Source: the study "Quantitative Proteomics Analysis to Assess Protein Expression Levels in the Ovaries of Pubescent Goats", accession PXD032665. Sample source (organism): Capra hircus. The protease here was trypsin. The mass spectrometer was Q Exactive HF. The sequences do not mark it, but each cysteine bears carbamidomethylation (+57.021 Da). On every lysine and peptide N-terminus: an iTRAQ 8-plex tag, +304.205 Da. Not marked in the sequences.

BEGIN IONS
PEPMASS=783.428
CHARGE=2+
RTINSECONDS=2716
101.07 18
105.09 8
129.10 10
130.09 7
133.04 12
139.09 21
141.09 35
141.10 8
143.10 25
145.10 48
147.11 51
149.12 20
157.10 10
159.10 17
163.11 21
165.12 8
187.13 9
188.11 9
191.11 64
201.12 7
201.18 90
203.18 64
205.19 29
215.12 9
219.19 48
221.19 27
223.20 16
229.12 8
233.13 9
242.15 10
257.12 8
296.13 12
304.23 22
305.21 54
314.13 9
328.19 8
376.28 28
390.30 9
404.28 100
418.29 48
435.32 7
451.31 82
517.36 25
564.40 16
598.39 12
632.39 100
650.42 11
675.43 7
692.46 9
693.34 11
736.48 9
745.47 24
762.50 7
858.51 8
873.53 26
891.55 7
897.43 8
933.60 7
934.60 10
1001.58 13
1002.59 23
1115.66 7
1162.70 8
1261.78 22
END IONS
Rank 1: ICDFGFAK [0.85]
Modifications: only the fixed ones; Calculated mass: 1564.8533 Da; Matched intensity: 15%; Cleavages seen: 4 of 7; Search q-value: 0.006; Observed mass: 1564.841 Da
Peaks accounted for:
133.04 → immonium C(cam)
305.21 → tag ion
390.30 → a1
418.29 → b1
451.31 → y1
693.34 → b3
897.43 → b5
Likely interfering peptide: VLDLQQIK/2 at m/z 782.99, with b2 517.36, y2 564.40, b3 632.39, y3 692.46, b4 745.47, b5 873.53, y5 933.60, b6 1001.58